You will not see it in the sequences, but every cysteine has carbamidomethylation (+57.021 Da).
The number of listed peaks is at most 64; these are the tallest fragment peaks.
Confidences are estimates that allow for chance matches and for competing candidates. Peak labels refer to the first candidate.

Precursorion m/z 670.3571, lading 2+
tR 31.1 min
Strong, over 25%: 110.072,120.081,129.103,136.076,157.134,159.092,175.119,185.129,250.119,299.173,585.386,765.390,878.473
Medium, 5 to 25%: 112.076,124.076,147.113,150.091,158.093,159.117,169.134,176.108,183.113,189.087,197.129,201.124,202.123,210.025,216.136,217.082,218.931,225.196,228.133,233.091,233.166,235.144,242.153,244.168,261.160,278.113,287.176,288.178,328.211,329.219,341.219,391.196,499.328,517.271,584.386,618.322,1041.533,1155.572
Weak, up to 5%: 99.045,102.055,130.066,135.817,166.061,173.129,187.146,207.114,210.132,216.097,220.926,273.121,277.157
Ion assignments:
y1 +R	175.119
y4 +NID	517.271
y5 +T	618.322
y6 +F	765.390
y7 +L	878.473
y8 +Y	1041.533
y9 +N	1155.572
b2 +AI	185.129
b3 +N	299.173
y1-NH3	158.093
y2-NH3	273.121
a2	157.134
internal TN	216.097
internal IN	228.133
internal LF-CO	233.166
internal NY-CO	250.119
internal LF	261.160
internal YL	277.157
internal NY	278.113
internal INY	391.196
immonium F	120.081
immonium Y	136.076
Call: AINYLFTNIDR, probability 0.99
Mods: none
Formula: C61H94N16O18
Bonds covered: 7 of 10
Measured neutral mass: 1338.700 Da

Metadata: The origin of the sample is Glycine max. Recorded for this sample: strain: Williams 82; material: stem; genotype: GmIFS2-YFP transgenic; treatment: Sclerotinia sclerotiorum infection; extract: anti-GFP co-immunoprecipitation. Digestion protease: trypsin. Instrument of acquisition: Q Exactive.